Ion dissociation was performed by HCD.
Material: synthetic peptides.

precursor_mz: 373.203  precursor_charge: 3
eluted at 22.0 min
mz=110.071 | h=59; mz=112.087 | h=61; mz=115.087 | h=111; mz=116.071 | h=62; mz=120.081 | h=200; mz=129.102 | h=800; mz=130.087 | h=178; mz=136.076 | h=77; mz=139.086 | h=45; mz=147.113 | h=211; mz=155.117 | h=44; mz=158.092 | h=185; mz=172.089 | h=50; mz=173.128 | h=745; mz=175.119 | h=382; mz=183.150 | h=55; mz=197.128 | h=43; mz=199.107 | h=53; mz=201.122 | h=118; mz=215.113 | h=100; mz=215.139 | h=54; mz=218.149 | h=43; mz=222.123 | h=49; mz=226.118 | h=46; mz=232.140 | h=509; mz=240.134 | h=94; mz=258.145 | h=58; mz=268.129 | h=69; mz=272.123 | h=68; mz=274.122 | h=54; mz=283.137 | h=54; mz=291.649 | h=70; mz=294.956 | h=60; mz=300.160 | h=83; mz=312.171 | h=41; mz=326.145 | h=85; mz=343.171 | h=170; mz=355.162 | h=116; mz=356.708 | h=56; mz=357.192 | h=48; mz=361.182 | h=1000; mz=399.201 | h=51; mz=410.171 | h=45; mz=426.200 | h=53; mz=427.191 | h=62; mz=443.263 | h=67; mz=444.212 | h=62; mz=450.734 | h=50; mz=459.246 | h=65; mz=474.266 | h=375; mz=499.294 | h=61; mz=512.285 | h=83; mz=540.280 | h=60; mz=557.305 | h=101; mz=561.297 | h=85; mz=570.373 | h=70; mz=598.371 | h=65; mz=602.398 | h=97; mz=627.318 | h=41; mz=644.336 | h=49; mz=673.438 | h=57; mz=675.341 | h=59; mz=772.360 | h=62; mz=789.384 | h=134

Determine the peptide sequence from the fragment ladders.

The 3+ precursor ion, m/z 373.203, has neutral mass 1116.587 Da.

Beginning at water plus a proton (19.018), read the y ions from the C-terminus:
y1 175.119: +156.101 = R
y2 232.140: +57.021 = G
y3 361.182: +129.042 = E
y4 474.266: +113.084 = L/I
y5 561.297: +87.031 = S
y6 675.341: +114.044 = N
y7 789.384: +114.043 = N
Intact peptide (MH+) less the final y ion: 328.21 = a gap, not read here

b ladder (N-terminus first), start = proton (1.007):
b2 201.122: +200.115 = perhaps L/I + S, or T + V (order unknown)
b4 443.263: +242.141 = perhaps E + L/I, or K + N (order unknown)
b5 557.305: +114.042 = N
b6 644.336: +87.031 = S

Joining the ladders at b 201.122 and y 789.384: 128.10 = K

Combined: (200.115 Da)KNNSLEGR. These steps give only the mass of each gap. Leu and Ile weigh the same, so both are written L.

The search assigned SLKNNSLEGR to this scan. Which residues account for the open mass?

200.115 = SL (calculated 200.116)
The whole peptide comes to 1116.589 Da, against 1116.587 measured.

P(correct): 99%
Assignments: [(361.182, "y3"), (173.128, "a2"), (232.140, "y2"), (175.119, "y1"), (474.266, "y4"), (158.092, "y1-NH3"), (343.171, "y3-H2O"), (789.384, "y7"), (201.122, "b2"), (557.305, "b5"), (215.113, "y2-NH3"), (561.297, "y5"), (443.263, "b4"), (459.246, "y8^2"), (772.360, "y7-NH3"), (112.087, "immonium R-NH3"), (540.280, "b5-NH3"), (675.341, "y6"), (450.734, "y8-NH3^2"), (172.089, "y3-H2O^2"), (644.336, "b6")]